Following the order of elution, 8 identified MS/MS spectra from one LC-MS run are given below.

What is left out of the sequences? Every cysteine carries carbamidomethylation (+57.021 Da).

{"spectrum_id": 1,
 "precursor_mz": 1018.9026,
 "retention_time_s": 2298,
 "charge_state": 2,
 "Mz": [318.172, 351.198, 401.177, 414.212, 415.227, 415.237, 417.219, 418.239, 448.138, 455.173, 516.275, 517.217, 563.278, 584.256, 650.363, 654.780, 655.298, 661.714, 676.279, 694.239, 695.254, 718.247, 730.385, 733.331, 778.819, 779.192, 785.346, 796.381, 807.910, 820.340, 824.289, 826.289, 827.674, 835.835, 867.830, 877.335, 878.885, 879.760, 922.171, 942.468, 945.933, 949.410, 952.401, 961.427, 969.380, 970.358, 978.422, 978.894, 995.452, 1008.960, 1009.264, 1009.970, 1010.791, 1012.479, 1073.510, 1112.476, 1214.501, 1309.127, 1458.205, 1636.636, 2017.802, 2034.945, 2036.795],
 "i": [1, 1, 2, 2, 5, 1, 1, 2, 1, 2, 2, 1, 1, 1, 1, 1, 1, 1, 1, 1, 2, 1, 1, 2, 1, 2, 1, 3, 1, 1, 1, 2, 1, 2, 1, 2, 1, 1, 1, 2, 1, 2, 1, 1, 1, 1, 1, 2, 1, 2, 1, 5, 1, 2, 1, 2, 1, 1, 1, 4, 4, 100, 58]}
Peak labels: y4 318.172, y5 +P 415.227, y6 +T 516.275, y8 +GC 733.331, y10 +DT 949.410, y11 +Y 1112.476, y15 1636.636, y17++ +WD 969.380, b3 +VWD 401.177, b5 +M(ox)M(ox) 695.254, b6 +E 824.289, y16-NH3++ 867.830, p 2036.795
Top candidate: VWDM(ox)M(ox)ETYDTGCTPGGGK
Conf.: 0.90
Formula: C84H125N21O32S3
Explained intensity: 32%
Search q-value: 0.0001

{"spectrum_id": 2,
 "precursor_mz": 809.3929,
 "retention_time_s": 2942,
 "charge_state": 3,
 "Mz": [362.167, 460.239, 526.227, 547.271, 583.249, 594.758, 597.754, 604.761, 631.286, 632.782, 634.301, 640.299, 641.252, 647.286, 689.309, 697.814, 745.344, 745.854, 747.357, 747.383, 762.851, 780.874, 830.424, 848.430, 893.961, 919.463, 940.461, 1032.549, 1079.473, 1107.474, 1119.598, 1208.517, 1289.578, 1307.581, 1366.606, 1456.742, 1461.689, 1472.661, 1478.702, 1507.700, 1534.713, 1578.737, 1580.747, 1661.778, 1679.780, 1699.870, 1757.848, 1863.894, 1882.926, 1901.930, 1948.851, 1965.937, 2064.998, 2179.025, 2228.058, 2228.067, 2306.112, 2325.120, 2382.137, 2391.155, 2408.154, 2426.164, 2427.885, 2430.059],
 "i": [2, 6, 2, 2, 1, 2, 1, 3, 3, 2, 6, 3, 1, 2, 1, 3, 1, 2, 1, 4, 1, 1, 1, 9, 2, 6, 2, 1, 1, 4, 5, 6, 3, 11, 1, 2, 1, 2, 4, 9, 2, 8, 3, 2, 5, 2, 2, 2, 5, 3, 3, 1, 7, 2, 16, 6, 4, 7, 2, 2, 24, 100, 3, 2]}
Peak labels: y4 460.239, y5 +S 547.271, y6 +S 634.301, y7 +L 747.383, y8 +T 848.430, y9 +A 919.463, y10 +L 1032.549, y11 +S 1119.598, y14 +HTV 1456.742, y16 +KD 1699.870, y17++ +S 893.961, y18 +D 1901.930, y19 +Y 2064.998, y20 +Y 2228.067, y21 +P 2325.120, b3 +TPY 362.167, b9 1107.474, b10 +T 1208.517, b10++ 604.761, b11 +V 1307.581, b12++ +S 697.814, b13 +L 1507.700, b14 +A 1578.737, b15 +T 1679.780, b17++ +LS 940.461, b20 +SPD 2179.025, y8-H2O 830.424, b11-H2O 1289.578, b12-NH3++ 689.309, b13-H2O++ 745.344, b13-NH3++ 745.854, b14-H2O++ 780.874, b15-H2O 1661.778, a9 1079.473, p 2426.164
Top candidate: TPYYDSKDHTVSLATLSSPDTK
Conf.: 0.99
Formula: C106H164N26O39
Explained intensity: 71%
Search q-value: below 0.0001

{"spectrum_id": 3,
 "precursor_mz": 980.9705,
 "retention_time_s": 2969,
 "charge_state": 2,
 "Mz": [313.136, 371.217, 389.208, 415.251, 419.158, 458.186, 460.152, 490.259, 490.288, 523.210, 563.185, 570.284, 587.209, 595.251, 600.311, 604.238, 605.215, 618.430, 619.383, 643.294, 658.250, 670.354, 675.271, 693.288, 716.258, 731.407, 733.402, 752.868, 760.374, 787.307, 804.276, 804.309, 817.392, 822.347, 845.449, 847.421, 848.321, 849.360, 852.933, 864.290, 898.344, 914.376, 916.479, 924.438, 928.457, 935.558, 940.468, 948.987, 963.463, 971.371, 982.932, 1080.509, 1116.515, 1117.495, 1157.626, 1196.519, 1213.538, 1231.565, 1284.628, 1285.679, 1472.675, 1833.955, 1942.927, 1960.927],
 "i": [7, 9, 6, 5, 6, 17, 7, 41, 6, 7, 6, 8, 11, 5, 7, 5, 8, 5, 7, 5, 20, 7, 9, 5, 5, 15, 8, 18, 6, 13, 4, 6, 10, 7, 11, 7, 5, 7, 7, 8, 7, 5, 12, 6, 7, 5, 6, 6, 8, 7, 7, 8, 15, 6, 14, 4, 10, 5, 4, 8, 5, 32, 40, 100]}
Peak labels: y3 +DVR 389.208, y4 +T 490.259, y6 +LQ 731.407, y7 +N 845.449, y8 +A 916.479, y10 +QL 1157.626, y11 +Q 1285.679, b4 458.186, b5 +M(ox) 605.215, b7 +AQ 804.309, b10 +QLA 1116.515, y5-H2O 600.311, y12-NH3++ 670.354, b5-H2O 587.209, b6-H2O 658.250, b7-NH3 787.307, b8-H2O 914.376, b11-NH3 1213.538, p 1960.927, int AEM(ox)A 419.158
Top candidate: EQAEM(ox)AQQLANLQTDVR
Conf.: 0.99
Formula: C79H133N25O31S
Explained intensity: 49%
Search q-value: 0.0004

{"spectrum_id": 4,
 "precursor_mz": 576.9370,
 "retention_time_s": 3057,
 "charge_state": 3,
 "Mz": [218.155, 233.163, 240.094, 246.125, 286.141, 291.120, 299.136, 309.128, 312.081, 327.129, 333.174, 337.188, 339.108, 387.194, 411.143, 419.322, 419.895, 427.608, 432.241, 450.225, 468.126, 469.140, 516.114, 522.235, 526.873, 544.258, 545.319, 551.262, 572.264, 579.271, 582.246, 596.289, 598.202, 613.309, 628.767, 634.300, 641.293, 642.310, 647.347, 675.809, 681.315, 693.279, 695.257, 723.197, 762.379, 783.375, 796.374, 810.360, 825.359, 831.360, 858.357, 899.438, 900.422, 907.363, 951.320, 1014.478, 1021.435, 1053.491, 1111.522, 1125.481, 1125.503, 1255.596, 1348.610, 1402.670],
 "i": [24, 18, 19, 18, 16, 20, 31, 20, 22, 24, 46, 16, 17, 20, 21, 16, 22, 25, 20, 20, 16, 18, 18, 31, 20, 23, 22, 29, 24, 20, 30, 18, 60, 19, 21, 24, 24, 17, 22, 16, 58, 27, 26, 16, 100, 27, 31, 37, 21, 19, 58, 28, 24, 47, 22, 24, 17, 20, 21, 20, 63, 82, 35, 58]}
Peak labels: y3 +DAK 333.174, y4 +V 432.241, y5 +L 545.319, y7 +GC 762.379, y8 +H 899.438, y8++ 450.225, y11 +IEN 1255.596, y12 +F 1402.670, y13++ +Y 783.375, b2 +YY 327.129, y10-NH3 1125.503, b2-H2O 309.128, a2 299.136
Top candidate: YYFIENHGCLVDAK
Conf.: 0.99
Formula: C79H113N19O23S
Explained intensity: 30%
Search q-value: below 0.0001

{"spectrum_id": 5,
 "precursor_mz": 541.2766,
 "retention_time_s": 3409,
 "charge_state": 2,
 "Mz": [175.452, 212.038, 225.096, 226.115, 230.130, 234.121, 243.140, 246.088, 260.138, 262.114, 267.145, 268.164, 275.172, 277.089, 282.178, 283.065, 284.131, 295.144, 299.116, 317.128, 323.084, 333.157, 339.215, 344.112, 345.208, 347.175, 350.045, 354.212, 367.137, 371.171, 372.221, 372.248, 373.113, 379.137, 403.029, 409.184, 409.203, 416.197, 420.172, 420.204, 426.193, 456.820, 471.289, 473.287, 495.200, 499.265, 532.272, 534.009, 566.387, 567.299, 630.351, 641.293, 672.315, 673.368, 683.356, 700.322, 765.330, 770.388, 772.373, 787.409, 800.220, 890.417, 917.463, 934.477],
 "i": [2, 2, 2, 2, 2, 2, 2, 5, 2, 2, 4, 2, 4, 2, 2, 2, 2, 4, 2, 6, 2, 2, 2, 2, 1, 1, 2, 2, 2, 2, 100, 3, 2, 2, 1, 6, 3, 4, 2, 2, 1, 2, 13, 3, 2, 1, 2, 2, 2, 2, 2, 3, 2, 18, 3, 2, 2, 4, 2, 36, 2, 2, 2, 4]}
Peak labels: y3 +GAK 275.172, y4 +P 372.221, y5 +V 471.289, y7 +MA 673.368, y8 +N 787.409, y9 +F 934.477, b2 +FF 295.144, b3 +N 409.184, y4-H2O 354.212, y8-NH3 770.388, y9-NH3 917.463, a2 267.145, p-H2O++ 532.272, int NM 246.088, int AVP 268.164, int NMA 317.128, int NMAV 416.197
Top candidate: FFNMAVPGAK
Conf.: 0.99
Formula: C51H76N12O12S
Explained intensity: 71%
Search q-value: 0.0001

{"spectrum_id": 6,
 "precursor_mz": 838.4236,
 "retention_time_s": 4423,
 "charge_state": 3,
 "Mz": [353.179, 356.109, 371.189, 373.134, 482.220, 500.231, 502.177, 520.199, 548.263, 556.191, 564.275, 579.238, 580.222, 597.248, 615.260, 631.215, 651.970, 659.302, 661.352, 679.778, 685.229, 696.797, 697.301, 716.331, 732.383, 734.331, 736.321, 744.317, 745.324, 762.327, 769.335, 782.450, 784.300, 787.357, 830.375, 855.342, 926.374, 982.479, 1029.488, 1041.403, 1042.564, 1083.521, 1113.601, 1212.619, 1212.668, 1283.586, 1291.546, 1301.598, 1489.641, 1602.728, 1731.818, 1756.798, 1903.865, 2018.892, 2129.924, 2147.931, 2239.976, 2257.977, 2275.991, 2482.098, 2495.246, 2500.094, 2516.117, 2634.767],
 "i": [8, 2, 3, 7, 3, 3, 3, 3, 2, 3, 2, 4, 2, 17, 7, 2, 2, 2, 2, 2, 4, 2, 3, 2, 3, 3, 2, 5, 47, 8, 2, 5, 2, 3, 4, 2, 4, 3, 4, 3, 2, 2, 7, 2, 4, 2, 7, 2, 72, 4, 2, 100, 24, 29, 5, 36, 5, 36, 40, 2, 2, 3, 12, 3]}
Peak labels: y5 548.263, y6 +L 661.352, y7 +A 732.383, y9 +SY 982.479, y10 +T 1083.521, y12 +AM(ox) 1301.598, y16 1731.818, b7 782.450, b9 +PY 1042.564, b10 +A 1113.601, b11 +V 1212.668, y12-H2O 1283.586
Top candidate: RLPSLTNPYAVAM(ox)TSYALASENK
Conf.: 0.90
Formula: C110H177N29O36S
Explained intensity: 6%
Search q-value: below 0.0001

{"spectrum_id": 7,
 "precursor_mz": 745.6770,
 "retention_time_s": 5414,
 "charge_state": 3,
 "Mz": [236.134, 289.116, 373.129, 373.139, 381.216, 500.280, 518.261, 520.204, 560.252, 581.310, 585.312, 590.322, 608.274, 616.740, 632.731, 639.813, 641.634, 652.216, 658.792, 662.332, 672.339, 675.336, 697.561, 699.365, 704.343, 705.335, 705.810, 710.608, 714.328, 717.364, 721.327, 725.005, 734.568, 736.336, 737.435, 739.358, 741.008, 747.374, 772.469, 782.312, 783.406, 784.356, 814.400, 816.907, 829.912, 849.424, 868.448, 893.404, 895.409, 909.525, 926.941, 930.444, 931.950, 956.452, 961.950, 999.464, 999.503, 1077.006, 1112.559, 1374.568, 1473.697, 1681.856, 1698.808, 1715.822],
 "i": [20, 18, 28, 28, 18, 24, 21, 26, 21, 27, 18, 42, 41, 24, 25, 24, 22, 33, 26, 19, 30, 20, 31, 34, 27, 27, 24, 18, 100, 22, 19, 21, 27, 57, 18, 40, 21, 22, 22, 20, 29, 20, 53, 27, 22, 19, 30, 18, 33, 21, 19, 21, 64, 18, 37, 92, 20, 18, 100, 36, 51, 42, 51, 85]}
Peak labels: y5 714.328, y7 +WV 999.464, y8 +I 1112.559, y13++ 829.912, y14 +G 1715.822, y15++ +F 931.950, b4 373.139, b5 +F 520.204, y12-H2O++ 747.374, y14-NH3 1698.808, y14-H2O++ 849.424
Top candidate: DAGEFGFDNGIIWVTWHDR
Conf.: 0.90
Formula: C103H139N27O30
Explained intensity: 30%
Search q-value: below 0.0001

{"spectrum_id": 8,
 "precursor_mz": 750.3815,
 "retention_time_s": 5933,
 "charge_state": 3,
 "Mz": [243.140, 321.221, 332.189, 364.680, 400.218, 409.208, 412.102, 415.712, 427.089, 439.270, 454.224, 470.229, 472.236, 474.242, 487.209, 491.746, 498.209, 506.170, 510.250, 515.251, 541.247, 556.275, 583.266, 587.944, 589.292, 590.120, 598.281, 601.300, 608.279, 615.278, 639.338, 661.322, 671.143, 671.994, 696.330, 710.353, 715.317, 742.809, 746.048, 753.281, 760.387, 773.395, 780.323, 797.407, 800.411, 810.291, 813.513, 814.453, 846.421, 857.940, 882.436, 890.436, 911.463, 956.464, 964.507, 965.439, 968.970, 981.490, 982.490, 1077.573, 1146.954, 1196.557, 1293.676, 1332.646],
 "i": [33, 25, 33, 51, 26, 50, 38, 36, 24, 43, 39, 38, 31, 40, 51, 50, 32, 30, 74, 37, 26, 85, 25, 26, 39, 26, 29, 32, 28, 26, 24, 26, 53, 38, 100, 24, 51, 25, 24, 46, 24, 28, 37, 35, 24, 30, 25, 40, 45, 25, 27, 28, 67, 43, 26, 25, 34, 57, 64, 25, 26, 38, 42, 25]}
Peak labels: y4 510.250, y5 +W 696.330, y8 +ATL 981.490, y11 +AQL 1293.676, b5 472.236, b7 +QD 715.317, b9 +LQ 956.464, b5-H2O 454.224, b6-NH3 583.266, y8 isotope 982.490
Top candidate: LDATAQDLQAQLATLWESFK
Conf.: 0.90
Formula: C101H157N25O33
Explained intensity: 22%
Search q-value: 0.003

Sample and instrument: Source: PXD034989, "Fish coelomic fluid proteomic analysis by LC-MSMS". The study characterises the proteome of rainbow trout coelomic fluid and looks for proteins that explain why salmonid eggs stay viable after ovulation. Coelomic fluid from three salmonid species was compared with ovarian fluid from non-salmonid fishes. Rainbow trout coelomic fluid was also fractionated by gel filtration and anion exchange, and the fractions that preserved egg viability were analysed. The protease used was trypsin. Instrument | timsTOF Pro.